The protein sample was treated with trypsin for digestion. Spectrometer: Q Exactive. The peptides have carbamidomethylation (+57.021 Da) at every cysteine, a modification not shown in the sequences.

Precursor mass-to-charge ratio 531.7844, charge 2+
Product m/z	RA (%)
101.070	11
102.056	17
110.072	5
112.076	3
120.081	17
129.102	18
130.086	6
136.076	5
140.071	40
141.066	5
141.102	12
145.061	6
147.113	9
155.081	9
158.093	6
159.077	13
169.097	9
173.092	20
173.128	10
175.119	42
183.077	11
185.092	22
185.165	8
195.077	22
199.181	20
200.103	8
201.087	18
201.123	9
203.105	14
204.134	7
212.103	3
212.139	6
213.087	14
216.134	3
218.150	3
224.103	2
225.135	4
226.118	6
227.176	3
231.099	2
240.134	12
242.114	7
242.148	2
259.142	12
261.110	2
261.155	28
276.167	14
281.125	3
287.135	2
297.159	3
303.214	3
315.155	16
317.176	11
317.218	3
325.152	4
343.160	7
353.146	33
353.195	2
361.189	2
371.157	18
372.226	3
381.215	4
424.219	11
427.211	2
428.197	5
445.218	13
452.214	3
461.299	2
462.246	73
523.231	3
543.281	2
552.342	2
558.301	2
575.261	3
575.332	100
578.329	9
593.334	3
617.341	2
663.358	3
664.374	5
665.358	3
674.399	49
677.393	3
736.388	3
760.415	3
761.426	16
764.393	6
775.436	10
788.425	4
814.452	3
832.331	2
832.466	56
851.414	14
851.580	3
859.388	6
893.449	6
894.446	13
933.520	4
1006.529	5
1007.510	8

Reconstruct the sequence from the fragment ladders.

Precursor m/z 531.7844 at 2+ works out to 1061.554 Da neutral mass.

Reading from the C-terminal end, the y series starts at water plus a proton (19.018):
y1 175.119: +156.101 = R
y2 276.167: +101.048 = T
y3 462.246: +186.079 = W
y4 575.332: +113.086 = L/I
y5 674.399: +99.067 = V
y7 832.466: +158.067 = possibly A + S, or G + T (order not shown)
y8 933.520: +101.054 = T
Difference between MH+ and the last y ion: 129.04 = E

So far the sequence reads ET[gap 158.067]VLWTR, with masses in place of the unread parts. L is written for L/I.

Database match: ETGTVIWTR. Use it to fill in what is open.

- GT: calculated 158.069, observed 158.067
Calculated mass 1061.551 Da; observed 1061.554 Da.

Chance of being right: 0.99
Fragment annotation: {"y1": 175.119, "y2": 276.167, "y3": 462.246, "y4": 575.332, "y5": 674.399, "y7": 832.466, "y8": 933.520, "b2": 231.099, "y1-NH3": 158.093, "y2-NH3": 259.142, "y3-NH3": 445.218, "y4-NH3": 558.301, "y7-H2O": 814.452, "b2-H2O": 213.087, "b4-H2O": 371.157, "a1": 102.056, "a2": 203.105, "internal-TG-H2O": 141.066, "internal-TG": 159.077, "internal-TV-CO": 173.128, "internal-TV": 201.123}